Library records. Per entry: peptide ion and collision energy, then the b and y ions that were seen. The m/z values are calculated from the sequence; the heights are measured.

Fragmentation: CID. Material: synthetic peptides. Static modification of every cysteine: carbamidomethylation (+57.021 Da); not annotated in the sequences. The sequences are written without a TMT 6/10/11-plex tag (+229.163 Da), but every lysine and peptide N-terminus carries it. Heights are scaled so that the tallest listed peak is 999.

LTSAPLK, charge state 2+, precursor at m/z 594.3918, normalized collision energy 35
329.23 10 y4^2
343.25 400 b1
372.74 10 y5^2
376.28 500 y1
423.27 20 y6^2
444.30 260 b2
489.36 80 y2
531.33 529 b3
586.41 999 y3
602.37 400 b4
657.45 350 y4
699.42 50 b5
744.48 430 y5
812.51 270 b6
845.53 839 y6

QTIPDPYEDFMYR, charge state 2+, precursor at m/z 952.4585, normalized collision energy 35
358.23 70 b1
459.28 120 b2
572.36 210 b3
616.29 190 y4
731.32 50 y5
773.85 20 y12^2
784.44 689 b5
860.36 10 y6
881.49 10 b6
1120.48 999 y8
1173.60 20 b8
1235.50 10 y9
1288.63 90 b9
1332.56 270 y10
1445.64 30 y11
1546.69 40 y12
1729.80 20 b12

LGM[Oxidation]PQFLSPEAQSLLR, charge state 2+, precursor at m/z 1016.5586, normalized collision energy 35
400.28 250 b2
547.31 250 b3
687.41 500 y6
913.51 749 y8
1000.54 749 y9
1113.63 250 y10
1119.61 500 b8
1260.69 250 y11
1485.81 999 y13

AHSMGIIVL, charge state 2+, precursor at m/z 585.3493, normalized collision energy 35
231.17 30 y2
344.25 20 y3
357.18 40 b5^2
413.73 370 b6^2
435.25 100 y8^2
438.27 10 b2
470.27 829 b7^2
514.36 30 y5
519.80 999 b8^2
525.30 10 b3
656.34 20 b4
713.36 10 b5
826.44 110 b6
939.53 70 b7

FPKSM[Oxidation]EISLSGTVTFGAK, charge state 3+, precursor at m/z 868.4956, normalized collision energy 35
376.28 476 y1
377.24 285 b1
416.28 48 b3^2
447.31 143 y2
459.79 48 b4^2
474.29 95 b2
504.33 476 y3
505.30 143 y8^2
533.31 48 b5^2
597.83 143 b6^2
605.36 48 y10^2
651.40 428 y4
654.38 238 b7^2
697.89 238 b8^2
705.41 95 y12^2
752.45 999 y5
754.43 428 b9^2
769.93 95 y13^2
797.95 428 b10^2
826.46 571 b11^2
831.55 333 b3
843.45 95 y14^2
851.52 380 y6
876.98 380 b12^2
886.97 95 y15^2
918.58 143 b4
926.52 476 b13^2
952.57 190 y7
977.04 428 b14^2
1009.59 476 y8
1050.58 238 b15^2
1065.62 95 b5
1079.09 285 b16^2
1096.62 285 y9
1114.61 476 b17^2
1194.66 95 b6
1209.70 95 y10
1296.74 143 y11
1307.74 48 b7
1394.78 48 b8
1409.82 48 y12
1507.86 48 b9

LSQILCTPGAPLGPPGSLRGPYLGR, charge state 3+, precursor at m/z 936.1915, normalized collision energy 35
343.25 133 b1
430.29 44 b2
466.28 22 y8^2
538.30 22 y10^2
558.34 266 b3
586.83 67 y11^2
605.34 67 y5
635.36 222 y12^2
662.36 133 y6
663.87 111 y13^2
671.43 266 b4
720.41 22 y14^2
784.51 311 b5
804.45 244 y16^2
818.46 44 y7
832.97 133 y17^2
881.49 666 y18^2
944.54 200 b6
1012.03 377 y20^2
1018.58 89 y9
1045.59 311 b7
1068.57 377 y21^2
1073.11 178 b19^2
1075.60 44 y10
1101.62 89 b20^2
1125.11 222 y22^2
1142.64 67 b8
1150.14 22 b21^2
1172.65 111 y11
1189.14 133 y23^2
1199.67 67 b9
1231.68 155 b22^2
1232.66 999 y24^2
1269.71 67 y12
1270.70 355 b10
1288.22 200 b23^2
1316.73 266 b24^2
1326.73 999 y13
1480.84 89 b12
1536.86 44 y15
1537.86 111 b13

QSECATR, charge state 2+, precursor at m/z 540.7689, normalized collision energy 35
175.12 230 y1
254.12 10 y4^2
276.17 60 y2
358.23 500 b1
445.26 170 b2
507.23 999 y4
574.30 939 b3
636.28 120 y5
723.31 619 y6
734.33 300 b4
805.37 699 b5
906.42 599 b6